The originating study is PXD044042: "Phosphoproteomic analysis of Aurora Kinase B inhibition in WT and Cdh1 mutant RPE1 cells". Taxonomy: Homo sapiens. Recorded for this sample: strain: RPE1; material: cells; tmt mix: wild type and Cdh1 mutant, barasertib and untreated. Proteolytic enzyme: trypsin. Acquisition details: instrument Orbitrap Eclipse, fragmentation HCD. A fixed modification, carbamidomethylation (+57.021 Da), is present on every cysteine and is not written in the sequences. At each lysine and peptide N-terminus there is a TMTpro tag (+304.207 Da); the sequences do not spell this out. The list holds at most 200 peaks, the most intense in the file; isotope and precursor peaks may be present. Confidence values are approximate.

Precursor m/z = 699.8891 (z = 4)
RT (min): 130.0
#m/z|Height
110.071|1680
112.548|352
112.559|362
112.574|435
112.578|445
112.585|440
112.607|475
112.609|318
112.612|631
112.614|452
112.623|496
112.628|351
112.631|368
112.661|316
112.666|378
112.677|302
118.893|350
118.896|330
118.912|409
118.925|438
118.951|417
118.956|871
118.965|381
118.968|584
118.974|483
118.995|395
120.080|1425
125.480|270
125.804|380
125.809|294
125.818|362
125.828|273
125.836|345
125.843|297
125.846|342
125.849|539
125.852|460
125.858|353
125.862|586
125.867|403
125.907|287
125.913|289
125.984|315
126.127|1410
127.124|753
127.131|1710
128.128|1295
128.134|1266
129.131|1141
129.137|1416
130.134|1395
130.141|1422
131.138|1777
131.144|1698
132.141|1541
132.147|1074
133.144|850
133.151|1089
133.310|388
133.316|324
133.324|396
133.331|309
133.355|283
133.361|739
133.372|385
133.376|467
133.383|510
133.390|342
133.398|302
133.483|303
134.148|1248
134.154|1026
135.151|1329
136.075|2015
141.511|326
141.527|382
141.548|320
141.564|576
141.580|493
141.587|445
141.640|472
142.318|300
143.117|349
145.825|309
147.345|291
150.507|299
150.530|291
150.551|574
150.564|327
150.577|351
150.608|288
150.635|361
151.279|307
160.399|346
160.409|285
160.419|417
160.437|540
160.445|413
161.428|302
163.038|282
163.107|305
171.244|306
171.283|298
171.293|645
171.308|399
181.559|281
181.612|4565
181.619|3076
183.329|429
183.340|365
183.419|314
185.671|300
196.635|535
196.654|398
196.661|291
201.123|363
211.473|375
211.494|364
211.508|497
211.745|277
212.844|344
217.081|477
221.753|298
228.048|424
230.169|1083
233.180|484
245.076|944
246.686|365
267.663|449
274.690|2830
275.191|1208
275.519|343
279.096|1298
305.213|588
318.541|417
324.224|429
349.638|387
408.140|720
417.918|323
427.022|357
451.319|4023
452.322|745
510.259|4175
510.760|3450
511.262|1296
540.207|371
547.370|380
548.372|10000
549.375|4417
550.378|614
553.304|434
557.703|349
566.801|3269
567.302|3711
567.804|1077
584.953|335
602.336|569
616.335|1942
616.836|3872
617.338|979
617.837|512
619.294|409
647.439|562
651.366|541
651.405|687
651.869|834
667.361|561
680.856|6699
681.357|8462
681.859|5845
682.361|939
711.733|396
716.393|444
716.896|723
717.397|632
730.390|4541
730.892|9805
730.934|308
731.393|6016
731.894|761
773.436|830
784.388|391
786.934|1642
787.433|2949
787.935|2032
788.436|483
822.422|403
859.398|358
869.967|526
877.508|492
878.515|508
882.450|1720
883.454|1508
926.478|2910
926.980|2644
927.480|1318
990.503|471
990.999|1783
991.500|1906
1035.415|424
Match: YEEGVHLVEVLYDEVAVPK (confidence 0.99)
Chemical formula: C117[13C]14H204N24[15N]4O38; Share of listed intensity explained: 52%; Bond coverage: 11 of 18; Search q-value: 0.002; Precursor neutral mass: 2795.527 Da; Stretches of unproven order: Y1-V5, Y12-E14, V15-A16
Explained peaks: 548.372 (y2), 681.357 (b9(2+) 13C), 680.856 (b9(2+)), 681.859 (b9(2+) 13C2), 730.390 (b10(2+)), 549.375 (y2 13C), 510.259 (b6(2+)), 451.319 (y1), 567.302 (b7(2+) 13C), 510.760 (b6(2+) 13C), 566.801 (b7(2+)), 787.433 (b11(2+) 13C), 274.690 (y2(2+)), 787.935 (b11(2+) 13C2), 136.075 (immonium Y), 616.335 (b8(2+)), 131.138 (reporter), 882.450 (b5), 127.131 (reporter), 131.144 (reporter), 110.071 (immonium H), 786.934 (b11(2+)), 132.141 (reporter), 883.454 (b5 13C), 130.141 (reporter), 129.137 (reporter), 126.127 (reporter), 130.134 (reporter), 135.151 (reporter), 511.262 (b6(2+) 13C2), 128.128 (reporter), 128.134 (reporter), 134.148 (reporter), 275.191 (y2(2+) 13C), 129.131 (reporter), 133.151 (reporter), 567.804 (b7(2+) 13C2), 132.147 (reporter), 134.154 (reporter), 682.361 (b9(2+) 13C3), 133.144 (reporter), 127.124 (reporter), 452.322 (y1 13C), 408.140 (int YDE), 550.378 (y2 13C2), 305.213 (whole tag), 647.439 (y3), 788.436 (b11(2+) 13C3), 990.503 (b14(2+)), 324.224 (y3(2+))